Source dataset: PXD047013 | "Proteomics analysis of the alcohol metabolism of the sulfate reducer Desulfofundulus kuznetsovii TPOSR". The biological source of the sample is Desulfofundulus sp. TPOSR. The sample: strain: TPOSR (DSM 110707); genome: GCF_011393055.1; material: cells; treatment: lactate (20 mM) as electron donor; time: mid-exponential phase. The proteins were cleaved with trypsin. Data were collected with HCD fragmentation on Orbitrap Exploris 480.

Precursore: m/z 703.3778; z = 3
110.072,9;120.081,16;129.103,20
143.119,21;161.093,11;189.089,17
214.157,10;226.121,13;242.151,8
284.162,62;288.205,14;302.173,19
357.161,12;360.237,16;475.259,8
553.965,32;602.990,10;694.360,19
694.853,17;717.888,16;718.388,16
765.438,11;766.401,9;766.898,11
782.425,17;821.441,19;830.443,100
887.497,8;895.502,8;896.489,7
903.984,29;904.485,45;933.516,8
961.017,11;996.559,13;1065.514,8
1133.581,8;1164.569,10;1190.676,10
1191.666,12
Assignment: STIFPQMIGHTLAVHDGRK [50%]; or STIFPQMIGHTIAVHDGRK [50%]
What each peak is (best match):
360.237 y3
475.259 y4
782.425 y7
895.502 y8
996.559 y9
717.888 y13++
830.443 y15++
903.984 y16++
602.990 y16+++
189.089 b2
302.173 b3
129.103 y1-H2O
694.360 y6-NH3
821.441 y15-H2O++
284.162 b3-H2O
161.093 a2
226.121 internal PQ
357.161 internal PQM
110.072 imm H
120.081 imm F
718.388 y13++ isotope
904.485 y16++ isotope